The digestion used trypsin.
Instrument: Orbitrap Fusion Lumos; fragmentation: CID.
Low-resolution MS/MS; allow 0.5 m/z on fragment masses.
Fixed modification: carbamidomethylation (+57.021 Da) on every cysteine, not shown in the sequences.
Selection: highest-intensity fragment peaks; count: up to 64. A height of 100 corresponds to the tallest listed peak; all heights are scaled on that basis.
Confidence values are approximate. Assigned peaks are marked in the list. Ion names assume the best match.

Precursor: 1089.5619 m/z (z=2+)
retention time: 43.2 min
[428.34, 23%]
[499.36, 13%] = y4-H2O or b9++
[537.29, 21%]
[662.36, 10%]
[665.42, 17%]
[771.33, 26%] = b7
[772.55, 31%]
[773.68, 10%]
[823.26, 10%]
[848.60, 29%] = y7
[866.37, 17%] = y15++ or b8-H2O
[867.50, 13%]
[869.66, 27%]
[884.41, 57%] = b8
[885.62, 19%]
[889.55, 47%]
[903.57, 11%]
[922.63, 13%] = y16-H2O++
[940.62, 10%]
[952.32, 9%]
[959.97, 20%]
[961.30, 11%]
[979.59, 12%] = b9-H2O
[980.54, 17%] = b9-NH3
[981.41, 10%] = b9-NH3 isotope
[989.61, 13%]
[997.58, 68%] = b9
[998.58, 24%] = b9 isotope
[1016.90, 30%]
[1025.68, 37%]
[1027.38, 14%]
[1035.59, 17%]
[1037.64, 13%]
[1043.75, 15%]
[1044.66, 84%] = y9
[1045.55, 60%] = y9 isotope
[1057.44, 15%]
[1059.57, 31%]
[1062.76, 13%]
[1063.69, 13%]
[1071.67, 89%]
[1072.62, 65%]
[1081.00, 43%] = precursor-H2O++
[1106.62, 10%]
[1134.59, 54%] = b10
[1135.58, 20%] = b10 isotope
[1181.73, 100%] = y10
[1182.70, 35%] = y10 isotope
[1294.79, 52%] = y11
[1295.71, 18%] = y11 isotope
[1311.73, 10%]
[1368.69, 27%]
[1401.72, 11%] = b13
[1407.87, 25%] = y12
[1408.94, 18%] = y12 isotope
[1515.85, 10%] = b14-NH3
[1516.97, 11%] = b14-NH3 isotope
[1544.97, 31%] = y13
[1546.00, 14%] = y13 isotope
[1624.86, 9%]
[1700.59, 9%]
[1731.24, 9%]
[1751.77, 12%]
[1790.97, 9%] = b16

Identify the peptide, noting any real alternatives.
#1 NTTMSVHLIHPVAMEEQLK 99%

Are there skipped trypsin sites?
None were missed.

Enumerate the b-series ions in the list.
b7, b8, b9, b10, b13 and b16.

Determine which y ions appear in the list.
y7, y9, y10, y11, y12 and y13.

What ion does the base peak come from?
m/z 1181.73 corresponds to y10, i.e. the last 10 residues (HPVAMEEQLK), charge 1+.